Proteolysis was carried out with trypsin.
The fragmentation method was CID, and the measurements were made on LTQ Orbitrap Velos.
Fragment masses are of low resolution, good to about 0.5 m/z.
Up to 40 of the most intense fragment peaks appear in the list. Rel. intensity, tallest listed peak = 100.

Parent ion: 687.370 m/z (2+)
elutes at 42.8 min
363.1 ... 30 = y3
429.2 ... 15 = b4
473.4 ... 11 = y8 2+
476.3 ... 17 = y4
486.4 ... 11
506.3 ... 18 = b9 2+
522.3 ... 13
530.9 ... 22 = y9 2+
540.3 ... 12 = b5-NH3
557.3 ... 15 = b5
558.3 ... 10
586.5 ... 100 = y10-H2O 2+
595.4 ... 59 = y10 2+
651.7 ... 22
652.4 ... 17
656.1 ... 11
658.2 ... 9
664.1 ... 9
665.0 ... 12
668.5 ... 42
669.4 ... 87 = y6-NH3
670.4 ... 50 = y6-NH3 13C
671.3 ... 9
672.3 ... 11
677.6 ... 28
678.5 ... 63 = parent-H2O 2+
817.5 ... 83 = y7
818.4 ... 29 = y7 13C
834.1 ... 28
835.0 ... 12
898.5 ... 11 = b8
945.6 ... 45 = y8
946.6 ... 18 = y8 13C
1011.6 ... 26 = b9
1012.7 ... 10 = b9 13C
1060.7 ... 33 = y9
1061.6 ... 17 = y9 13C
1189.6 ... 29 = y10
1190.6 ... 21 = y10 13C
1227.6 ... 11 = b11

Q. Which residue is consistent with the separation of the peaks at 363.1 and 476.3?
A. The residue matching the gap of 113.2 is leucine or isoleucine (L/I), residue mass 113.1.

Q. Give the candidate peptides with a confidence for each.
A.
  AIEDKMPLLSEK - 99%

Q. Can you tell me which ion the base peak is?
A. The peak at m/z 586.5 comes from y10-H2O 2+, that is, the last 10 residues (EDKMPLLSEK), charge 2+ after loss of water.

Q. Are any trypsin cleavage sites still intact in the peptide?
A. The count is 1, after K5.

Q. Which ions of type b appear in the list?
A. b4, b5, b8, b9 and b11.